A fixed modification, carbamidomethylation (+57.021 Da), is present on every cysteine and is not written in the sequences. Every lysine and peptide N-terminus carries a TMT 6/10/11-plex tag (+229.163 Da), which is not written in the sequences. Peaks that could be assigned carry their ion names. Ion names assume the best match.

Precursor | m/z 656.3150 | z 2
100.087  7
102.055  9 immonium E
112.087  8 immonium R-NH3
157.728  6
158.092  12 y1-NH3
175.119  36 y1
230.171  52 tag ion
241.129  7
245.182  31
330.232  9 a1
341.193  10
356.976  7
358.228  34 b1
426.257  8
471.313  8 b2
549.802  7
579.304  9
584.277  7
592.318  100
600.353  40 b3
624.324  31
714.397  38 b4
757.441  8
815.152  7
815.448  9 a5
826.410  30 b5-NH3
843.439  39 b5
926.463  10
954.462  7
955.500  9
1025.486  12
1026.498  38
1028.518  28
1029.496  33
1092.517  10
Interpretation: QLENEM[+15.9949]M[+15.9949]R 99%
Theoretical neutral mass: 1310.6162 Da | Matched intensity: 45% | Cleavages seen: 6 of 7 | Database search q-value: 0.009 | Taxon: Homo sapiens | Precursor neutral mass: 1310.615 Da | Residues whose order the peaks leave open: none

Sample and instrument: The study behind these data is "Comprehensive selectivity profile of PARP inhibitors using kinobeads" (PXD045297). The biological material was derived from Homo sapiens. Conditions of this sample: material: lysate mix of HEK293, K-562, HepG2 cells and placenta; method: kinobeads pull-down, TMT labelled. Digest: trypsin.